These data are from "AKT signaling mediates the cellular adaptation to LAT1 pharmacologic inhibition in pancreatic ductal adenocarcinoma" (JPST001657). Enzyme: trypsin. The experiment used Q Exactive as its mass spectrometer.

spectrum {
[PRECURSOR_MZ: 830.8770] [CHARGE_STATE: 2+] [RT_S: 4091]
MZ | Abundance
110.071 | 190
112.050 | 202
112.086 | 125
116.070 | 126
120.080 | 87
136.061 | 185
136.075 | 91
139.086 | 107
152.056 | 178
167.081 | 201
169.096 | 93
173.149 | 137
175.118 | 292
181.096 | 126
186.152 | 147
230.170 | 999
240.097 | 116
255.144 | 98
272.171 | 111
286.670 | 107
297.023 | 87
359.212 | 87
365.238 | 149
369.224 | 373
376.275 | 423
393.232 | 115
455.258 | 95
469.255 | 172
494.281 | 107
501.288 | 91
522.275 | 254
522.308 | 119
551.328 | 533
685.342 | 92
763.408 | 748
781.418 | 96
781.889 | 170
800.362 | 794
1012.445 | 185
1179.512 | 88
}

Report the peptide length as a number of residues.
The peptide is 11 residues long.

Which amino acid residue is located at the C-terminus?
R (arginine).

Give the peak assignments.
mz,ion
175.118,y1
272.171,y2
369.224,y3
393.232,b1
522.275,b2
685.342,b3
800.362,b4
1012.445,b6
255.144,y2-17
551.328,y5-98
763.408,y7-98
365.238,a1
494.281,a2
781.889,p-98^2
112.086,immonium R-17
136.075,immonium Y
230.170,cleaved tag

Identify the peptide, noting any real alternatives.
(tmt)-YEYDPDIS(ph)PPR (99%)